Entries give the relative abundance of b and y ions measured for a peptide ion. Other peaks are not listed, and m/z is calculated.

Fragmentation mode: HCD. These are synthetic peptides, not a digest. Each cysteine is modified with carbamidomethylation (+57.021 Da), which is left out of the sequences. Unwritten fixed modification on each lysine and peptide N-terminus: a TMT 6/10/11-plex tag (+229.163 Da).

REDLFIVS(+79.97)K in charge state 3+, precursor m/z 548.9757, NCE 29
258.1606=0.020 <b2++>
315.6741=1.000 <b3++>
321.6749=0.080 <y3++>
372.2161=0.180 <b4++>
376.2757=0.280 <y1>
445.7503=0.400 <b5++>
502.2923=0.540 <b6++>
551.8265=0.330 <b7++>
642.3425=0.040 <y3>
743.4249=0.020 <b4>
755.4266=0.020 <y4>
890.4933=0.060 <b5>
1003.5774=0.030 <b6>
1015.5790=0.040 <y6>

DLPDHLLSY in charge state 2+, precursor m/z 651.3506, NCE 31
269.1132=0.030 <y2>
345.1971=0.020 <b1>
404.2136=1.000 <b5++>
458.2812=0.030 <b2>
460.7556=0.400 <b6++>
517.2976=0.110 <b7++>
560.8137=0.070 <b8++>
670.3609=0.270 <b4>
807.4199=0.120 <b5>
920.5039=0.020 <b6>

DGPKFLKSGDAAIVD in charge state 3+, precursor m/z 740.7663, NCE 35
233.1132=0.500 <y2>
345.1971=0.700 <b1>
346.1973=0.100 <y3>
402.2186=0.100 <b2>
428.7683=0.100 <b4++>
502.3025=0.100 <b5++>
558.8445=0.100 <b6++>
737.4734=0.100 <b7++>
809.5002=0.050 <b9++>
867.0137=0.450 <b10++>
902.5322=0.400 <b11++>
938.0508=0.950 <b12++>
938.5508=1.000 <y14++>
994.5928=0.300 <b13++>

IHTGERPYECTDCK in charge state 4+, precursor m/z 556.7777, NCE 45
240.6602=0.220 <b2++>
268.6568=0.050 <y2++>
291.1841=0.100 <b3++>
319.6948=0.040 <b4++>
343.2543=0.860 <b1>
376.2757=0.970 <y1>
384.2161=0.060 <b5++>
395.2189=0.030 <b8+++>
462.2667=0.150 <b6++>
480.3132=0.330 <b2>
510.7930=0.040 <b7++>
536.3064=1.000 <y2>
581.3608=0.040 <b3>
592.3247=0.180 <b8++>
638.3823=0.030 <b4>
651.3333=0.350 <y3>
656.8460=0.240 <b9++>
729.3394=0.020 <y9++>
752.3810=0.130 <y4>
767.4249=0.090 <b5>
787.3851=0.040 <b11++>
912.4117=0.030 <y5>

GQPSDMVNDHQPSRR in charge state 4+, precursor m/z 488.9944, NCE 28
175.1190=0.205 <y1>
260.8123=0.011 <y6+++>
287.1917=0.057 <b1>
337.1689=0.023 <y8+++>
370.1917=0.057 <y9+++>
390.7148=0.545 <y6++>
413.8719=0.080 <y10+++>
415.2502=1.000 <b2>
448.2283=0.091 <y7++>
505.2498=0.648 <y8++>
513.5758=0.170 <y13+++>
515.3049=0.034 <y4>
554.7839=0.511 <y9++>
599.3350=0.057 <b4>
620.3042=0.364 <y10++>
677.8177=0.625 <y11++>
714.3620=0.261 <b5>
721.3337=0.182 <y12++>
769.8600=0.023 <y13++>
845.4025=0.080 <b6>

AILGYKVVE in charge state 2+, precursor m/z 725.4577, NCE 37
301.2073=1.000 <b1>
414.2914=0.840 <b2>
527.3754=0.450 <b3>
552.8627=0.830 <b6++>
584.3969=0.230 <b4>
602.3969=0.620 <b7++>
651.9311=0.480 <b8++>
703.4551=0.190 <y4>
747.4603=0.220 <b5>
866.5185=0.110 <y5>
923.5400=0.390 <y6>
1036.6240=0.280 <y7>
1149.7081=0.200 <y8>

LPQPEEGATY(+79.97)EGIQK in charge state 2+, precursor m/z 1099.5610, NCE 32
343.2543=1.000 <b1>
376.2757=0.300 <y1>
440.3070=0.060 <b2>
504.3343=0.210 <y2>
568.3656=0.440 <b3>
617.4184=0.040 <y3>
674.4398=0.210 <y4>
794.4610=0.070 <b5>
803.4824=0.070 <y5>
815.8818=0.240 <y12++>
923.5035=0.100 <b6>
928.4374=0.200 <y14++>
980.5250=0.020 <b7>
1046.5121=0.050 <y6>
1051.5621=0.270 <b8>
1147.5598=0.070 <y7>
1152.6099=0.020 <b9>
1218.5969=0.030 <y8>
1275.6184=0.100 <y9>
1404.6609=0.020 <y10>
1524.6821=0.020 <b11>
1630.7563=0.150 <y12>
1694.7876=0.020 <b13>
1855.8677=0.100 <y14>

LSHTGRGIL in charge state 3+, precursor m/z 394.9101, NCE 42
132.1019=0.150 <y1>
245.1860=0.020 <y2>
284.1762=0.100 <b3++>
334.7001=0.040 <b4++>
343.2543=1.000 <b1>
363.2108=0.030 <b5++>
377.2219=0.010 <y7++>
430.2863=0.840 <b2>
441.2614=0.090 <b6++>
458.3085=0.040 <y4>
469.7721=0.020 <b7++>
515.3300=0.220 <y5>
567.3452=0.060 <b3>
616.3777=0.270 <y6>
753.4366=0.010 <y7>
840.4686=0.010 <y8>